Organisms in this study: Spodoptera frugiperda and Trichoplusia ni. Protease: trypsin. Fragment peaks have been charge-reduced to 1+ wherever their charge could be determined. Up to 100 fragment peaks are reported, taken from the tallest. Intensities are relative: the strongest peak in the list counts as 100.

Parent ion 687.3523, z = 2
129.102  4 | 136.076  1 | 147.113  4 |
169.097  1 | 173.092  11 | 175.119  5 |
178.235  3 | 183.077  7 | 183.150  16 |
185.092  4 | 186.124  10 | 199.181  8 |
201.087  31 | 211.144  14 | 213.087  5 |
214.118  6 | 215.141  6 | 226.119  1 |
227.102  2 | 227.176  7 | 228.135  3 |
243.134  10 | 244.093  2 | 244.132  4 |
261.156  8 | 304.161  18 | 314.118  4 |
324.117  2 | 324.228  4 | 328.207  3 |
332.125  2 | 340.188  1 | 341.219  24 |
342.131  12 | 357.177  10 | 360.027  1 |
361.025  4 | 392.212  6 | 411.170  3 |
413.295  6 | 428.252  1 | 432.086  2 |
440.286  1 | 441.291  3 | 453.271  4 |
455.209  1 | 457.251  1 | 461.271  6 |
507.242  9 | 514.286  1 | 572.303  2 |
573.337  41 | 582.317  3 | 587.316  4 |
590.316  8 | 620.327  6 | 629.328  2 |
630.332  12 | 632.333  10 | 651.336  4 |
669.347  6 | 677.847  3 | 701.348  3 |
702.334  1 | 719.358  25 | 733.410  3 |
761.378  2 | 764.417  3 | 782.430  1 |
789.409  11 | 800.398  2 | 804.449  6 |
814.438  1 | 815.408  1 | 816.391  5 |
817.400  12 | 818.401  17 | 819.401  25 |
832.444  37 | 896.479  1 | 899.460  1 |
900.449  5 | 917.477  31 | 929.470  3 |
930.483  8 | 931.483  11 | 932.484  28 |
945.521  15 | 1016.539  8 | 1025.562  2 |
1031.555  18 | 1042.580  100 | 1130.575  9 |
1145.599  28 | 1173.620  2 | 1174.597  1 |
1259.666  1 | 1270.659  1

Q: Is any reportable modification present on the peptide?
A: No, none.

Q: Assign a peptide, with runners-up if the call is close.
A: EAMPLIEESINK (99%)

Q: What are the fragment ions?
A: y9 = 1042.580, y7 = 832.444, b2 = 201.087, y6 = 719.358, y8 = 945.521, a2 = 173.092, y2 = 261.156, y5 = 590.316, b2-H2O = 183.077, y4 = 461.271, internal-PLIEES = 669.347, internal-PLI = 324.228, y10++ = 587.316, internal-PLIE = 453.271, y1-H2O = 129.102, y1 = 147.113, b3-H2O = 314.118, y2-NH3 = 244.132, b4-H2O = 411.170, y6-H2O = 701.348, internal-PLIEE = 582.317, y5-H2O = 572.303, y9-NH3 = 1025.562, b3 = 332.125, y10 = 1173.620, y7-H2O = 814.438, y7-NH3 = 815.408, y6-NH3 = 702.334

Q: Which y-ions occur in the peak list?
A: y1, y2, y4, y5, y6, y7, y8, y9 and y10.